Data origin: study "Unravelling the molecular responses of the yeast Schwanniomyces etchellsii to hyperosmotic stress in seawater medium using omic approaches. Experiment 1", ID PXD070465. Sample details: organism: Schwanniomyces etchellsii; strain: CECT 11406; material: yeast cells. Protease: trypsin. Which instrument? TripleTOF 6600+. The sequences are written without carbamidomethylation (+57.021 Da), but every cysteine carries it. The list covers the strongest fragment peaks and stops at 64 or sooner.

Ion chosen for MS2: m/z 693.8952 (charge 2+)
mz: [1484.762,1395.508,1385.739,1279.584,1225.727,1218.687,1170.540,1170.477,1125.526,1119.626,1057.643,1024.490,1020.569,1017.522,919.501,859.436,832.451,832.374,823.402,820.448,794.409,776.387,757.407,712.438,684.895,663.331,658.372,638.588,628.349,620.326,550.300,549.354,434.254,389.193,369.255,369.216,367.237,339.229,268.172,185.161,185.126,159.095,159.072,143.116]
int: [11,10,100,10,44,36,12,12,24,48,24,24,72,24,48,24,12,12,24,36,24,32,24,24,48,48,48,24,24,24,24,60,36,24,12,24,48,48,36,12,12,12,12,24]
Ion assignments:
y4 434.254
y6 +AD 620.326
y8 +SL 820.448
y9 +V 919.501
y10 +T 1020.569
y11 +V 1119.626
y12 +V 1218.687
y13(2+) +P 658.372
b4 367.237
p-18(2+) 684.895
Putative peptide: APVVTVSLADTVSK (prob. 0.99)
Mods: none
Chemical formula: C61H107N15O21
Calculated mass: 1385.7766 Da
Mass error: -0.5 ppm
Bonds covered: 8 of 13
Precursor neutral mass: 1385.776 Da
Residues the ladder does not order: S7-L8, A9-D10, T11-K14